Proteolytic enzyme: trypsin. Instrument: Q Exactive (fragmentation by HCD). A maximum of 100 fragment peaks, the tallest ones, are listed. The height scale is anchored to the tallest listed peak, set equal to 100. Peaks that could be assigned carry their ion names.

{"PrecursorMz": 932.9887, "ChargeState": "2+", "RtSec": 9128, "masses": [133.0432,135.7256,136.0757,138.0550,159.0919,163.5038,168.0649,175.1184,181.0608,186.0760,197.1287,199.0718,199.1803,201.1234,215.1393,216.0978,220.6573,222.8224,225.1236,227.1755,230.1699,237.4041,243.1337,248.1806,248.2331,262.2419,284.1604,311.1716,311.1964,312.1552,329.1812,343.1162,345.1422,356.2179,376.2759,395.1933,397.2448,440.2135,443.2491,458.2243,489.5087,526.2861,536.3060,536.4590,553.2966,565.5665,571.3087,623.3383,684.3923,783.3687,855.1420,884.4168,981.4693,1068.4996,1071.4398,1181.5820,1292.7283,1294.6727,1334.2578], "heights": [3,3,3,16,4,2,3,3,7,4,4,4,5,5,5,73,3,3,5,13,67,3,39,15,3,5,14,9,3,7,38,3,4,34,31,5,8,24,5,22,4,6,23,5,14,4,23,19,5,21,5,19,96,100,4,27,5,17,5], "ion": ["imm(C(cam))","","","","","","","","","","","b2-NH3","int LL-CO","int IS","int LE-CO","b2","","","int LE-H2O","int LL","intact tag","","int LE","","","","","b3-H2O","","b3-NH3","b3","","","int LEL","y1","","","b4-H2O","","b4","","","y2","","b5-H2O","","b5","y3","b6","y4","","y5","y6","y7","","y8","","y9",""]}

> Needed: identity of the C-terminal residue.
K (lysine).

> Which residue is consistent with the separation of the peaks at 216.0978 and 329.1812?
The gap comes to 113.0834. The residue that fits is leucine or isoleucine (L/I), residue mass 113.0841.

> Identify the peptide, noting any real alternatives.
{"SQLELLISPTC[Carbamidomethyl]SC[Carbamidomethyl]K[TMT6plex]": "99%"}